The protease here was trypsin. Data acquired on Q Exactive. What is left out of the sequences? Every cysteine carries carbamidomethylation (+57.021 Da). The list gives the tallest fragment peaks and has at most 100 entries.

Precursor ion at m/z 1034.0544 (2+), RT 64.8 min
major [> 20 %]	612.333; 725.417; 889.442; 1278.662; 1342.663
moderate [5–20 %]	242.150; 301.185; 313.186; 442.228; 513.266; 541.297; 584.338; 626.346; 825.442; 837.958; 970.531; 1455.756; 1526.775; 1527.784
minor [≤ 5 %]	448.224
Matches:
1. GLAEIQLPDLQPGSSIM[Oxidation]PGK - 30%
2. GLAELQLPDLQPGSSIM[Oxidation]PGK - 30%
3. GLAEIQLPDLQP[Oxidation]GSSIMPGK - 25%
Marked peaks, taking the likeliest candidate:
242.150 b(3)
301.185 y(3)
442.228 internal-AEIQ
448.224 y(4)
584.338 a(6)
612.333 b(6)
725.417 b(7)
825.442 y(9)-CH4SO
889.442 y(9)
1278.662 y(13)-CH4SO
1342.663 y(13)
1455.756 y(14)